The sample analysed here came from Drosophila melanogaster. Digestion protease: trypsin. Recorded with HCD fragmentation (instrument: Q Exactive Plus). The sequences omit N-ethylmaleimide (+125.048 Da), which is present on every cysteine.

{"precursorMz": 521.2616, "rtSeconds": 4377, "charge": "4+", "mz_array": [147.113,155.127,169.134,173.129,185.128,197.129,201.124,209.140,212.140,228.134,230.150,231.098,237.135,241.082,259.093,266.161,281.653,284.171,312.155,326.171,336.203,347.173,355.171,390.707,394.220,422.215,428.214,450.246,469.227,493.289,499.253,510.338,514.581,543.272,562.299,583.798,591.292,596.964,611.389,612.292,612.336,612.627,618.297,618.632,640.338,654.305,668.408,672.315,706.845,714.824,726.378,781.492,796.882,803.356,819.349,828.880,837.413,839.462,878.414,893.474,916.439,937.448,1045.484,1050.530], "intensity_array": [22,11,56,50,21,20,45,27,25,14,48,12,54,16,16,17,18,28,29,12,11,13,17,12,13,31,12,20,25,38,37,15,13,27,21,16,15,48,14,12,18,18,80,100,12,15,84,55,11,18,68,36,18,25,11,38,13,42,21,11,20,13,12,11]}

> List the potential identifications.
TKPVDLHM(ox)VELMEMQHK - 99%

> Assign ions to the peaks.
618.632 y15+++ isotope, 618.297 y15+++, 672.315 y5, 230.150 b2, 828.880 y13++, 312.155 PVD internal, 284.171 y2, 543.272 y4, 803.356 y6, 212.140 b2-H2O, 147.113 y1, 562.299 PVDLH internal, 878.414 y14++, 916.439 y7, 714.824 y11++, 796.882 y13-CH4SO++, 266.161 y2-H2O, 583.798 b10++, 654.305 y5-H2O, 514.581 y12+++, 394.220 y3-H2O, 640.338 b11++, 1045.484 y8

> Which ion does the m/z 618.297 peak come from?
m/z: 618.297 | Ion: y15+++ | Description: the last 15 residues (PVDLHMVELMEMQHK), charge 3+

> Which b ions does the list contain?
b2, b10 and b11.